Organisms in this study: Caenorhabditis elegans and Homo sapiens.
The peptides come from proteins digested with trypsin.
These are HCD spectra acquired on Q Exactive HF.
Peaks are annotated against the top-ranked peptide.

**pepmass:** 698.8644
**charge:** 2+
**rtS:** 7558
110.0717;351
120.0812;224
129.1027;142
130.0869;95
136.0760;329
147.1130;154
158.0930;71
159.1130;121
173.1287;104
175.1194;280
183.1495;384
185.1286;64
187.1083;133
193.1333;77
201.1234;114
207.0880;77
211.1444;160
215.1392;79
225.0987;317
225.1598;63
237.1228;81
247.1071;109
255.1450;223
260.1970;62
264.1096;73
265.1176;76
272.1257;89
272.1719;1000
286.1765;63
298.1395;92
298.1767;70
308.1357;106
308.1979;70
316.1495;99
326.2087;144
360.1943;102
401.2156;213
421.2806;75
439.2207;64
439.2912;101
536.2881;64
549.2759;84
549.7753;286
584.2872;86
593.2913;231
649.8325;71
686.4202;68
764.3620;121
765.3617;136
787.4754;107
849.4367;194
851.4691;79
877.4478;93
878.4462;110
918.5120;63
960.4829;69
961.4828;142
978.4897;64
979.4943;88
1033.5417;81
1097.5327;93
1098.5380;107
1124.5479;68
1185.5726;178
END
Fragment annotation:
mz,ion
175.12,y1 +R
536.29,y4 +TIM(ox)
851.47,y7 +TTL
1097.53,y9 +DM
549.28,y9++
187.11,b2 +VS
158.09,y1-NH3
686.42,y6-CH4SO
787.48,y7-CH4SO
918.51,y8-CH4SO
1033.54,y9-CH4SO
159.11,a2
1098.54,y9 13C
Proposed sequence: VSLDMTTLTIM(ox)R
Posterior probability: 0.90
Close rivals: n/a
Modifications: oxidation on M11; Formula: C58H105N15O20S2; Precursor mass error: +2.9 ppm; Matched intensity: 15%; Taxon: Caenorhabditis elegans; Precursor neutral mass: 1395.714 Da